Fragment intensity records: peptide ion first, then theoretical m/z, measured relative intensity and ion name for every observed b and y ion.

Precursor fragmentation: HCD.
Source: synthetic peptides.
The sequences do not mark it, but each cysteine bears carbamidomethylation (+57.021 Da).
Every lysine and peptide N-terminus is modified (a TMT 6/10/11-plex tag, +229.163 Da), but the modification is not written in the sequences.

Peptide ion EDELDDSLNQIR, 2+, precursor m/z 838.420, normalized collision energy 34
> 1501.722 (30) b11
> 1388.638 (50) b10
> 1317.628 (70) y11
> 1260.579 (60) b9
> 1202.601 (180) y10
> 1146.536 (90) b8
> 1073.559 (120) y9
> 1033.452 (200) b7
> 960.474 (80) y8
> 946.420 (559) b6
> 845.448 (539) y7
> 831.393 (539) b5
> 730.421 (999) y6
> 716.366 (170) b4
> 643.389 (50) y5
> 603.282 (320) b3
> 530.305 (40) y4
> 474.240 (579) b2
> 416.262 (60) y3
> 359.213 (250) b1
> 288.203 (80) y2
> 175.119 (390) y1

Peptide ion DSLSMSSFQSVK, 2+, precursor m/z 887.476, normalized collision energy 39
> 1299.609 (50) b10
> 1229.640 (90) y9
> 1212.577 (110) b9
> 1142.608 (70) y8
> 1084.518 (90) b8
> 1011.567 (120) y7
> 937.450 (200) b7
> 924.535 (100) y6
> 850.418 (260) b6
> 837.503 (50) y5
> 763.386 (220) b5
> 690.435 (120) y4
> 632.345 (539) b4
> 562.376 (350) y3
> 545.313 (400) b3
> 475.344 (220) y2
> 432.229 (509) b2
> 376.276 (999) y1
> 345.197 (480) b1

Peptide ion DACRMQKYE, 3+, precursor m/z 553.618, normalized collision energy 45
> 991.465 (140) b6
> 927.481 (100) y5
> 863.406 (40) b5
> 796.440 (120) y4
> 668.382 (230) y3
> 657.828 (400) y8++
> 622.310 (50) y7++
> 576.265 (350) b3
> 542.295 (50) y6++
> 496.236 (80) b6++
> 416.234 (539) b2
> 366.687 (150) b4++
> 345.197 (999) b1
> 311.124 (110) y2
> 148.060 (230) y1

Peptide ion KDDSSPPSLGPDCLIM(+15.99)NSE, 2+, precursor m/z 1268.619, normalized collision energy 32
> 1654.869 (50) b12
> 1545.692 (70) y14
> 1448.640 (20) y13
> 1442.789 (180) b10
> 1385.768 (310) b9
> 1272.684 (230) b8
> 1151.471 (120) y10
> 1094.449 (60) y9
> 1021.037 (230) b15++
> 991.546 (999) b5
> 964.495 (480) b14++
> 907.953 (400) b13++
> 904.514 (250) b4
> 882.370 (20) y7
> 827.938 (350) b12++
> 817.482 (749) b3
> 770.425 (40) b11++
> 721.898 (210) b10++
> 702.455 (360) b2
> 693.387 (210) b9++
> 609.255 (80) y5
> 587.428 (180) b1
> 496.171 (230) y4
> 235.092 (50) y2

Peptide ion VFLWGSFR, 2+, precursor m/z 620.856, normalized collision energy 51
> 912.473 (20) y7
> 832.492 (50) b5
> 775.470 (40) b4
> 765.404 (30) y6
> 652.320 (60) y5
> 589.391 (340) b3
> 476.307 (989) b2
> 466.241 (110) y4
> 409.219 (30) y3
> 329.239 (999) b1
> 322.187 (140) y2
> 175.119 (739) y1

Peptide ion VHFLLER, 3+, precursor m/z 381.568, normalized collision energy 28
> 726.450 (10) b4
> 677.398 (260) y5
> 613.366 (90) b3
> 530.330 (729) y4
> 466.298 (999) b2
> 417.246 (619) y3
> 407.732 (30) y6++
> 363.729 (50) b4++
> 339.203 (20) y5++
> 329.239 (480) b1
> 307.187 (200) b3++
> 304.162 (110) y2
> 233.652 (380) b2++
> 175.119 (210) y1

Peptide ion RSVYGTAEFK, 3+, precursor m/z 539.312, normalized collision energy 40
> 1093.584 (140) b8
> 964.541 (50) b7
> 893.504 (110) b6
> 881.493 (130) y6
> 824.472 (40) y5
> 792.457 (60) b5
> 735.435 (70) b4
> 723.424 (270) y4
> 652.387 (380) y3
> 620.830 (60) b9++
> 572.372 (40) b3
> 547.296 (200) b8++
> 523.344 (729) y2
> 482.774 (140) b7++
> 447.256 (200) b6++
> 396.732 (110) b5++
> 386.271 (110) b1
> 376.276 (999) y1
> 368.221 (70) b4++
> 286.690 (50) b3++
> 237.155 (140) b2++
> 193.639 (90) b1++

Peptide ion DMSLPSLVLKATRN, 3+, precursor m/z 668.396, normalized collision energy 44
> 1327.826 (140) y10
> 1230.773 (60) y9
> 1030.657 (70) y7
> 931.589 (80) y6
> 860.439 (320) b6
> 818.505 (60) y5
> 771.970 (70) b10++
> 676.354 (889) b4
> 664.417 (140) y10++
> 563.270 (999) b3
> 476.238 (350) b2
> 461.247 (60) y4
> 390.210 (50) y3
> 345.197 (709) b1